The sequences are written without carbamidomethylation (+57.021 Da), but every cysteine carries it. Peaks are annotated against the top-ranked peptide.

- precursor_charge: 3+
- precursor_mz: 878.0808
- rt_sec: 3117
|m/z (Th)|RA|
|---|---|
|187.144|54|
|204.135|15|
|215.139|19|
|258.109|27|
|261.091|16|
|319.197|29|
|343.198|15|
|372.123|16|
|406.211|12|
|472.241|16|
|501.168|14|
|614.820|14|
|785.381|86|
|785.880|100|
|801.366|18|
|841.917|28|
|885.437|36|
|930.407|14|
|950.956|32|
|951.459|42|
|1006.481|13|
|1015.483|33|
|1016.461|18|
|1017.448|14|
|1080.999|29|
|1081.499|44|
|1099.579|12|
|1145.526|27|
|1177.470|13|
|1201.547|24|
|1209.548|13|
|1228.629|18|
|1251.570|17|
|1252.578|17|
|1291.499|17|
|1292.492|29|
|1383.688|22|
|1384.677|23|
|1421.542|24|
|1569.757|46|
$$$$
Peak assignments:
| m/z | ion |
|---|---|
| 319.197 | y3 |
| 1099.579 | y10 |
| 1228.629 | y11 |
| 614.820 | y11^2+ |
| 1569.757 | y14 |
| 785.381 | y14^2+ |
| 841.917 | y15^2+ |
| 885.437 | y16^2+ |
| 950.956 | y17^2+ |
| 1015.483 | y18^2+ |
| 1080.999 | y19^2+ |
| 1145.526 | y20^2+ |
| 1209.548 | y21^2+ |
| 215.139 | b2 |
| 343.198 | b3 |
| 472.241 | b4 |
| 1006.481 | y18-H2O^2+ |
| 187.144 | a2 |
| 258.109 | internal QE |
| 261.091 | internal EM |
| 785.880 | y14^2+ isotope |
| 951.459 | y17^2+ isotope |
| 1081.499 | y19^2+ isotope |
Proposed peptide: TLQEMEMSLPEDEGHTRTLDTAK, probability 99%
Mods: none; Cleavages seen: 11 of 22; From protein: Bromodomain-containing protein 7 (BRD7, Q9NPI1); Protein positions: 475-497; Protein's organism: Homo sapiens; Observed mass: 2631.221 Da; Residues whose order the peaks leave open: T1-L2, P10-D12, G14-D20, T21-K23

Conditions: The sample was sourced from Homo sapiens. Conditions of this sample: strain: U2OS; treatment: hydroxyurea; time: 2 h; extract: His10-SUMO-2 conjugate purification (denaturing). Enzymatic digestion was performed using trypsin. Acquired with HCD fragmentation.